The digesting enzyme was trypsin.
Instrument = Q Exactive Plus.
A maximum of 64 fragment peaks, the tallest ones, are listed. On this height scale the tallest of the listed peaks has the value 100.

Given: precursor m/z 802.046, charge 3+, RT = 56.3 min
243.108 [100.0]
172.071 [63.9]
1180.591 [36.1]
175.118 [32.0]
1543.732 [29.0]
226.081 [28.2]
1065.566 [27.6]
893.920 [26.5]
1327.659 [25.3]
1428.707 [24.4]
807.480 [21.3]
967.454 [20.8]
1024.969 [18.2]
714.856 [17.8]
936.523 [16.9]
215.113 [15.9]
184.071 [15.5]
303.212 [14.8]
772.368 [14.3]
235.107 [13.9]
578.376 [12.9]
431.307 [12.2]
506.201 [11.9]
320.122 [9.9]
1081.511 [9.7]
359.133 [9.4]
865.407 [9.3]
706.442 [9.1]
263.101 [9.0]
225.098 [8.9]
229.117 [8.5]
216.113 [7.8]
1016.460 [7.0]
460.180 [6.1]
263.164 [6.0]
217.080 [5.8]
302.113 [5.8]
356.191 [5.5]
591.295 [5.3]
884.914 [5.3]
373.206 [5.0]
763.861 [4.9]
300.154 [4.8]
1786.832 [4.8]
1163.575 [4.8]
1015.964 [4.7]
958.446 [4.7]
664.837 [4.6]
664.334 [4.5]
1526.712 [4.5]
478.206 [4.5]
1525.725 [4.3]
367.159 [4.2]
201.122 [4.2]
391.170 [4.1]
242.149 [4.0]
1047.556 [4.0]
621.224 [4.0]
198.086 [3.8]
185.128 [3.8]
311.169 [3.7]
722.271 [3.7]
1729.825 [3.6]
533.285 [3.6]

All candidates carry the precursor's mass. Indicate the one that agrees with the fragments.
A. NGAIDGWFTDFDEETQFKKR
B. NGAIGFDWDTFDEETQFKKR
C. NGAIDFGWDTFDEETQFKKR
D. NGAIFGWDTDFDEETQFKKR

The peptide is NGAIDFGWDTFDEETQFKKR (C).

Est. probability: 0.99
Annotation: 243.108 b3 | 172.071 b2 | 1180.591 y9 | 175.118 y1 | 1543.732 y12 | 226.081 b3-NH3 | 1065.566 y8 | 893.920 y14^2+ | 1327.659 y10 | 1428.707 y11 | 807.480 y6 | 967.454 y15^2+ | 1024.969 y16^2+ | 714.856 y11^2+ | 936.523 y7 | 215.113 a3 | 303.212 y2 | 772.368 y12^2+ | 235.107 internal-DF-CO | 578.376 y4 | 431.307 y3 | 506.201 internal-DFGW | 320.122 internal-DFG | 1081.511 y17^2+ | 359.133 internal-GWD | 865.407 y13^2+ | 263.101 internal-DF | 225.098 b3-H2O | 229.117 internal-ID | 1016.460 y16-NH3^2+ | 460.180 internal-GWDT | 217.080 internal-DT | 302.113 internal-WD | 356.191 b4 | 884.914 y14-H2O^2+ | 763.861 y12-NH3^2+ | 300.154 internal-AID | 1786.832 y14 | 1163.575 y9-NH3 | 1015.964 y16-H2O^2+ | 958.446 y15-H2O^2+ | 664.837 y10^2+ isotope | 664.334 y10^2+ | 1526.712 y12-NH3 | 1525.725 y12-H2O | 201.122 internal-ID-CO | 242.149 internal-GAI | 1047.556 y8-H2O | 185.128 internal-AI | 1729.825 y13 | 533.285 y8^2+